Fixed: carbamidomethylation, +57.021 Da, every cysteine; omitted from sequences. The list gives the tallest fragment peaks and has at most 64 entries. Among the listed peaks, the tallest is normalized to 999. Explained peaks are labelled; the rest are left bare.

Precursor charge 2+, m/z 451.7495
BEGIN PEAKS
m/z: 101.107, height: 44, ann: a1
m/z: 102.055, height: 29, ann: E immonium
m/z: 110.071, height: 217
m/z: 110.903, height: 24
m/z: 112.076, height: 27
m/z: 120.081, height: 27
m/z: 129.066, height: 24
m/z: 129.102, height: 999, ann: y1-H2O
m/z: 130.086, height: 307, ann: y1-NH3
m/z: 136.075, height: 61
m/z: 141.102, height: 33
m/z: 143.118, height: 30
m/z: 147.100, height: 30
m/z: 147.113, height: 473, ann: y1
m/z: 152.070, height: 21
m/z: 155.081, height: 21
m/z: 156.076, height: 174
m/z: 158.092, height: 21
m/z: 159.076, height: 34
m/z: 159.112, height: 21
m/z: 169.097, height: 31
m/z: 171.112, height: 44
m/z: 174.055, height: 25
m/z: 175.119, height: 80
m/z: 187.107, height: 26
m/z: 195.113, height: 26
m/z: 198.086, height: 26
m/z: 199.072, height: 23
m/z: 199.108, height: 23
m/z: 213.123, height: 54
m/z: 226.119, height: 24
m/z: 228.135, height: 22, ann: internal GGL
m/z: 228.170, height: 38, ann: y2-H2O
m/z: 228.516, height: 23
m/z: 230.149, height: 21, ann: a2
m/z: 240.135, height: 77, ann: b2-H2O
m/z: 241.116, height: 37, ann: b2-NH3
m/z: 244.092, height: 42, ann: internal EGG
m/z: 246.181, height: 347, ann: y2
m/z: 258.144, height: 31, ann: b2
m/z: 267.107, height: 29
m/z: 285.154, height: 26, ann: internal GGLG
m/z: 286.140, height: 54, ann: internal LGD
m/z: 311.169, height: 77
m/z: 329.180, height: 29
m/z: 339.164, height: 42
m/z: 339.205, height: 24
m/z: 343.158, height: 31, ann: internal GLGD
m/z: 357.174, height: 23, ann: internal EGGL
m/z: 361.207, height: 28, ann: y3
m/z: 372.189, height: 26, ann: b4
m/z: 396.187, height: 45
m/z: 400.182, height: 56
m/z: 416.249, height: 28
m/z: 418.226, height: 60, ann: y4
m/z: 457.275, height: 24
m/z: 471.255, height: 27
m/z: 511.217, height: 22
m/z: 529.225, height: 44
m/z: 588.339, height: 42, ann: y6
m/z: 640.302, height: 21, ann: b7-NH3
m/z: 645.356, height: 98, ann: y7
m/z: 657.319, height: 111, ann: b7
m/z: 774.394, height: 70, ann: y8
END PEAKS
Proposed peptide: KEGGLGDVK
How sure: 0.99
Next best: nothing close
Mods: none
Formula: C38H67N11O14
Mass error: -2.7 ppm
Source protein: thioredoxin-dependent peroxiredoxin (Prx4, Q9V3Q4)
Position in protein: 136-144
Order taken from the database: none

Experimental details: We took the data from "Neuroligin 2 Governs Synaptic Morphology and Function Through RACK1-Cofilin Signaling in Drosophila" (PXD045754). The sample derives from Drosophila melanogaster. Experimental condition: extract: affinity pull-down. Proteins were cut into peptides with trypsin. Mass spectrometer Q Exactive, fragmentation HCD.